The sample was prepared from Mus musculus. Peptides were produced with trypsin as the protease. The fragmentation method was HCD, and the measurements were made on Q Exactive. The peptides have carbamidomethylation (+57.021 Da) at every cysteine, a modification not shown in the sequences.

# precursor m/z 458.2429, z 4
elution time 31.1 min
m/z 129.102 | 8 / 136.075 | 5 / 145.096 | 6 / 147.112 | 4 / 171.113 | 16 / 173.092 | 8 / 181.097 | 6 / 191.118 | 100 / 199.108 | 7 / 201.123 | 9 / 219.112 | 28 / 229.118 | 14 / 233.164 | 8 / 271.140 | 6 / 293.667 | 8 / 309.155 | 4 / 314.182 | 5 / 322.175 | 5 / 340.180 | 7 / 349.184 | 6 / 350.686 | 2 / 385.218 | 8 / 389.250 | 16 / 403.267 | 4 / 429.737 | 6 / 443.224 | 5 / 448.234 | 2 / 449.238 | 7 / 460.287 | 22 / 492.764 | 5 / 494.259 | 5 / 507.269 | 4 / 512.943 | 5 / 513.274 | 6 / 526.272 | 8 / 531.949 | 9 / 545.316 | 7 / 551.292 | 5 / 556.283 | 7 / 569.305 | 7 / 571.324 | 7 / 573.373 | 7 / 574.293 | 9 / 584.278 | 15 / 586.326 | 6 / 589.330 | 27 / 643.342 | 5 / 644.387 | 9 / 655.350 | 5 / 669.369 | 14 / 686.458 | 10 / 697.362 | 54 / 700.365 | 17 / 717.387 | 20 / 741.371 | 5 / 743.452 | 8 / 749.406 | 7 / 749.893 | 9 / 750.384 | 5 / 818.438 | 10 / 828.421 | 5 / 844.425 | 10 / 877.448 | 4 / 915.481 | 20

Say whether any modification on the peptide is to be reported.
Yes, report a diglycine remnant of ubiquitin on K14.

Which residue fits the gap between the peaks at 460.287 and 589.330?
For a gap of 129.043, the match is glutamate (E), with residue mass 129.043.

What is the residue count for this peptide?
The peptide is 15 residues long.

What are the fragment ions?
y1-H2O 129.102, y1 147.112, internal-PT-CO 171.113, internal-PT-H2O 181.097, a2 191.118, internal-PT 199.108, internal-LD-CO 201.123, b2 219.112, internal-LD 229.118, b3-H2O 314.182, internal-LDR 385.218, y2 389.250, internal-EAK[GG] 443.224, y3 460.287, y8-H2O++ 513.274, y4-H2O 571.324, y4 589.330, y5 717.387, y12-NH3++ 741.371, y6 818.438, precursor++ 915.481

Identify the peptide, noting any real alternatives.
AFLDRPSQPTQEAK[GG]K (prob. 0.98)

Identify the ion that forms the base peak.
The ion at m/z 191.118 is a2, corresponding to the first 2 residues (AF), charge 1+, minus CO.

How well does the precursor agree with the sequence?
The calculated m/z equals 458.2431; accordingly, the error equals -0.4 ppm.

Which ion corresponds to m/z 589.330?
The m/z 589.330 peak is y4, meaning the last 4 residues (EAKK), charge 1+.